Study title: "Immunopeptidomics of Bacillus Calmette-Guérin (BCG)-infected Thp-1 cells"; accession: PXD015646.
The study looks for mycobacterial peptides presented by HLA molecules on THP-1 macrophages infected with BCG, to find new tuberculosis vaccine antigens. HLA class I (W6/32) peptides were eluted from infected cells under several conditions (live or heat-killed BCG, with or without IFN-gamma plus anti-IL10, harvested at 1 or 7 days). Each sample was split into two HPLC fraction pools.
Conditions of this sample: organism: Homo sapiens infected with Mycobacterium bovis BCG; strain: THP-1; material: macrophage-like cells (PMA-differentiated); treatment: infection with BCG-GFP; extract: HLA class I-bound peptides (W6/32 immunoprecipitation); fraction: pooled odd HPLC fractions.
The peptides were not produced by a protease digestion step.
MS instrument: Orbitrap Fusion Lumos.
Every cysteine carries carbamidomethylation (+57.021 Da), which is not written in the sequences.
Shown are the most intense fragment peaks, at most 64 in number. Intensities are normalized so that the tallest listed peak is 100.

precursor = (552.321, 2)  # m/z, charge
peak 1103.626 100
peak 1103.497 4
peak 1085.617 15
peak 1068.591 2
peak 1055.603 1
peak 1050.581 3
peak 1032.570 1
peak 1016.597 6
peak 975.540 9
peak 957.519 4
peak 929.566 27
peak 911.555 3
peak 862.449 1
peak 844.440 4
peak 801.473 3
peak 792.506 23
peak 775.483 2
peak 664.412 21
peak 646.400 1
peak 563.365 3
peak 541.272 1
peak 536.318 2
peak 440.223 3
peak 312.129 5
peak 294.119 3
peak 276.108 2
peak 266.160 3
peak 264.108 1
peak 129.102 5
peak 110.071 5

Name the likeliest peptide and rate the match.
SSHKTFRIK
How sure: almost certain
Next best: n/a

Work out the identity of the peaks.
- 110.071: immonium H
- 129.102: y1-H2O
- 266.160: int HK
- 294.119: b3-H2O
- 312.129: b3
- 440.223: b4
- 541.272: b5
- 563.365: y4
- 646.400: y5-H2O
- 664.412: y5
- 775.483: y6-NH3
- 792.506: y6
- 844.440: b7
- 911.555: y7-H2O
- 929.566: y7
- 957.519: b8
- 1016.597: y8
- 1103.626: p

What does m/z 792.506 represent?
What appears at m/z 792.506 is y6, namely the last 6 residues (KTFRIK), charge 1+.